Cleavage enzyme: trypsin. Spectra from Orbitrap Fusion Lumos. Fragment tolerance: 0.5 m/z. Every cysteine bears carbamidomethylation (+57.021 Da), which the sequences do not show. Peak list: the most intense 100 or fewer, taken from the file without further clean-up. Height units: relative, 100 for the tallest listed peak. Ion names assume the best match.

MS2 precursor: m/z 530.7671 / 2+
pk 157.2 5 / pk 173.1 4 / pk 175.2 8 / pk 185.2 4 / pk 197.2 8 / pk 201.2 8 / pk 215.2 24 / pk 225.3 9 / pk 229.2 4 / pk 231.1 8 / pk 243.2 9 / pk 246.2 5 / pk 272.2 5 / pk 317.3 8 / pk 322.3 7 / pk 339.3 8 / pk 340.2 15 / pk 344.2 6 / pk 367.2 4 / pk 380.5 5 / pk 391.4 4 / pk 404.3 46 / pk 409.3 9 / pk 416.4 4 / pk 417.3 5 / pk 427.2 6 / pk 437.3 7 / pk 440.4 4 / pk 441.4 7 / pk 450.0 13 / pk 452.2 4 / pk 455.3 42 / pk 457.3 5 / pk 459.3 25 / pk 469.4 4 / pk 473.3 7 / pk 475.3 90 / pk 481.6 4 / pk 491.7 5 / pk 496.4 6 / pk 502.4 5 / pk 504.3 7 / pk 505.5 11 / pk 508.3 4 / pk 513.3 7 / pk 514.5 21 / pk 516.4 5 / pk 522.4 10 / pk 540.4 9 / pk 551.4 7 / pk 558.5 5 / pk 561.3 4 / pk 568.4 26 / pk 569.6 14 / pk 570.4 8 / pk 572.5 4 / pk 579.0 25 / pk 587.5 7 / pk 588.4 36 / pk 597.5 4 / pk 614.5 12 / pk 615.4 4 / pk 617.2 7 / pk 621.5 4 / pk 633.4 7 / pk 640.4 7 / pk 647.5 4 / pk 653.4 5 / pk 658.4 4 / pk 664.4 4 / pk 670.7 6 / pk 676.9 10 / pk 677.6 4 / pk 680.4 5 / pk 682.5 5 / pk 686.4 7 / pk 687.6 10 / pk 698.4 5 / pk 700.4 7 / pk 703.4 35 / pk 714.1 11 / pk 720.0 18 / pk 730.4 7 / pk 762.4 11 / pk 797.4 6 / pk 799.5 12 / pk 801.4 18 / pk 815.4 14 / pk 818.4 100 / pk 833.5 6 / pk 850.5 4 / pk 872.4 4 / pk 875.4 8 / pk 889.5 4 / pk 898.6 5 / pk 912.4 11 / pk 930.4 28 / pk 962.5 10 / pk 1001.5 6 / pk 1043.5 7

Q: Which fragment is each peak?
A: 157.2 is y1-H2O, 175.2 is y1, 215.2 is a2, 225.3 is b2-H2O, 243.2 is b2, 246.2 is y2, 317.3 is y3, 340.2 is b3-H2O, 404.3 is y4, 455.3 is b4-H2O, 473.3 is b4, 475.3 is y5, 568.4 is b5-H2O, 588.4 is y6, 686.4 is y7-NH3, 703.4 is y7, 797.4 is b8-H2O, 801.4 is y8-NH3, 815.4 is b8, 818.4 is y8

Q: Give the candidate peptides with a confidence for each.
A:
#1 ELDDLASAAR, probability 99%